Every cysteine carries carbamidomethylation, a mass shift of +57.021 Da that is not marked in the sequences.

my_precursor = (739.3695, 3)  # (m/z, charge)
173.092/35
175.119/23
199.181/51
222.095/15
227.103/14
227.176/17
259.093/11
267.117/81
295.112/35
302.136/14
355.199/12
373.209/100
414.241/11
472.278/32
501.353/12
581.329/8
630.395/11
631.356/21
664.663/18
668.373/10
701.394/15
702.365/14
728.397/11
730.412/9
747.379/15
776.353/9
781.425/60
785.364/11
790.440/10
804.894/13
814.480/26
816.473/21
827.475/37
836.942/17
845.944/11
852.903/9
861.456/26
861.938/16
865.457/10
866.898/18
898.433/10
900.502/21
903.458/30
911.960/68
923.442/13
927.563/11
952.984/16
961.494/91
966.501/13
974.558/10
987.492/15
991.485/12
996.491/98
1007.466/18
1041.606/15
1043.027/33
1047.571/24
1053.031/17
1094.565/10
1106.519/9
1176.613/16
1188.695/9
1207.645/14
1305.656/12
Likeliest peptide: MYVTLDRYENDWEVVKR, very high
Mods: none; Chemical formula: C99H150N26O30S; Cleavages seen: 9 of 16; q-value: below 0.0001; From protein: 2,3-bisphosphoglycerate-independent phosphoglycerate mutase 1 (PGM1, O04499); Position in protein: 206-222; Species: Arabidopsis thaliana; Neutral mass: 2215.087 Da
Marked peaks: 961.494 (y15++), 267.117 (a2+), 911.960 (y14++), 295.112 (b2+), 1043.027 (y16++), 175.119 (y1+), 816.473 (y6+), 952.984 (y15-NH3++), 747.379 (y11++), 804.894 (y12++), 501.353 (y4+), 630.395 (y5+)
Apparently also in the isolation window: LLGEDEPEKLQTHFSAYIK [z=3] - 227.176 (b2+), 581.329 (y5+), 728.397 (y6+), 865.457 (y7+), 966.501 (y8+), 1094.565 (y9+), 1207.645 (y10+)

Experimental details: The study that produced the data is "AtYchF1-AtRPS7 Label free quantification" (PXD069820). The sample analysed here came from Arabidopsis thaliana. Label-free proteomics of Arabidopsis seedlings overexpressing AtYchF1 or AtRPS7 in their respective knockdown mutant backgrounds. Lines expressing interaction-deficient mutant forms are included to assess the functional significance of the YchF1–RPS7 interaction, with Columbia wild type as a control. Recorded for this sample: material: whole seedlings; time: 11 days old. Proteins were cut into peptides with trypsin. How were the spectra acquired? On Orbitrap Fusion Lumos, using HCD.